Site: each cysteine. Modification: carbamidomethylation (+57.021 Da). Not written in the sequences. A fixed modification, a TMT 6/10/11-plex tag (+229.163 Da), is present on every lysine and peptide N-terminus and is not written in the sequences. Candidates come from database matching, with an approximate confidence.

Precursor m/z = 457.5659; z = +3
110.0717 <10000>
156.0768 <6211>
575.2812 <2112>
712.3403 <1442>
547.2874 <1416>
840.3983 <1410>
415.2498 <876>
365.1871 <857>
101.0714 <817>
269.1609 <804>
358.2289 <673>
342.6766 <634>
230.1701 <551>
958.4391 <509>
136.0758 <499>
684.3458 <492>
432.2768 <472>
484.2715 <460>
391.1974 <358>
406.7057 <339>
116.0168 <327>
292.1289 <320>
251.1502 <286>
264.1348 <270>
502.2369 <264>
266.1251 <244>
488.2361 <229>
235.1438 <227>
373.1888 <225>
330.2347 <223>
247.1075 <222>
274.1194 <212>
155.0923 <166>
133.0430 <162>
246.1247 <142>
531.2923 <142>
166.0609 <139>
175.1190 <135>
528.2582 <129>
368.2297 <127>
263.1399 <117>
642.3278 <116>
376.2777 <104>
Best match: QGCHQYVIH
Confidence: very strong
Modified residues: only the fixed ones
Molecular formula: C57[13C]4H92N17[15N]O16S
Backbone bonds with an ion: 8 of 8
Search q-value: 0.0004
Precursor neutral mass: 1369.676 Da
Order not shown by the fragments: none
Peak labels:
110.0717 <10000> "immonium H"
156.0768 <6211> "y_1"
575.2812 <2112> "b_3"
712.3403 <1442> "b_4"
547.2874 <1416> "a_3"
840.3983 <1410> "b_5"
415.2498 <876> "b_2"
365.1871 <857> "?"
101.0714 <817> "immonium Q"
269.1609 <804> "y_2"
358.2289 <673> "b_1"
342.6766 <634> "?"
230.1701 <551> "intact tag"
958.4391 <509> "?"
136.0758 <499> "immonium Y"
684.3458 <492> "a_4"
432.2768 <472> "?"
484.2715 <460> "?"
391.1974 <358> "internal-QYV"
406.7057 <339> "?"
116.0168 <327> "?"
292.1289 <320> "internal-QY"
251.1502 <286> "y_2-H2O"
264.1348 <270> "internal-QY-CO"
502.2369 <264> "b_6++"
266.1251 <244> "internal-HQ"
488.2361 <229> "?"
235.1438 <227> "internal-YV-CO"
373.1888 <225> "?"
330.2347 <223> "a_1"
247.1075 <222> "?"
274.1194 <212> "?"
155.0923 <166> "?"
133.0430 <162> "immonium C(cam)"
246.1247 <142> "?"
531.2923 <142> "y_4"
166.0609 <139> "?"
175.1190 <135> "?"
528.2582 <129> "internal-HQYV"
368.2297 <127> "y_3"
263.1399 <117> "internal-YV"
642.3278 <116> "y_5-NH3"
376.2777 <104> "?"

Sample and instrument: The sample was taken from Homo sapiens. Sample details: material: lysate mix of HEK293, K-562, HepG2 cells and placenta; method: kinobeads pull-down, TMT labelled. The proteins underwent trypsin digestion.